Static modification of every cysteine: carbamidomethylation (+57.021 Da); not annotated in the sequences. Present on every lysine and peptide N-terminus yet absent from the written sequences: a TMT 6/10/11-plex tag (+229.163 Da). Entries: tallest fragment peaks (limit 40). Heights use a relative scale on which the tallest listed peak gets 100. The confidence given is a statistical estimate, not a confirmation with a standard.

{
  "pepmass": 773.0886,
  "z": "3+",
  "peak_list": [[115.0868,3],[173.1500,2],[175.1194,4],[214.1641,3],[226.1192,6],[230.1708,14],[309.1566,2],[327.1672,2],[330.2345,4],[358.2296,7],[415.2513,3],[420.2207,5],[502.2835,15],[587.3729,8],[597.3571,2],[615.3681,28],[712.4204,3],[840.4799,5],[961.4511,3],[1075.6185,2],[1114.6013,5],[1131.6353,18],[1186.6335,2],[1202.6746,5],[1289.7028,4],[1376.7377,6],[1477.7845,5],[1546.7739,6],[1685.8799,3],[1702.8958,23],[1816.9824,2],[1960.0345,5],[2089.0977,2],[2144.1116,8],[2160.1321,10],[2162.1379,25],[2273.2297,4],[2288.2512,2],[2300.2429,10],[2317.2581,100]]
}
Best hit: QGSLPQTSSAPKQETSGR
Match confidence: 99%
PTMs: only the fixed ones; Calculated monoisotopic mass: 2316.2439 Da; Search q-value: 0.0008; Taxon: Homo sapiens; Order not shown by the fragments: P11-E14, T15-G17
Peak labels:
175.1194	y1
420.2207	y4
1131.6353	y8
1202.6746	y9
1289.7028	y10
1376.7377	y11
1477.7845	y12
1702.8958	y14
1960.0345	y17
358.2296	b1
415.2513	b2
502.2835	b3
615.3681	b4
712.4204	b5
840.4799	b6
1186.6335	b10
1114.6013	y8-NH3
1685.8799	y14-NH3
597.3571	b4-H2O
330.2345	a1
587.3729	a4
2317.2581	p
226.1192	int(PQ)
309.1566	int(PQT-H2O)
327.1672	int(PQT)
230.1708	cleaved tag

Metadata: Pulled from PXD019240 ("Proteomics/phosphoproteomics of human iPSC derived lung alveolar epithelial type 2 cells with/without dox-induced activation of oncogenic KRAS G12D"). Source organism: Homo sapiens. Protease: trypsin. What were the spectra measured on? Q Exactive HF-X. These are deconvoluted peaks, so an ion of higher charge, the precursor included, can appear at its 1+ m/z.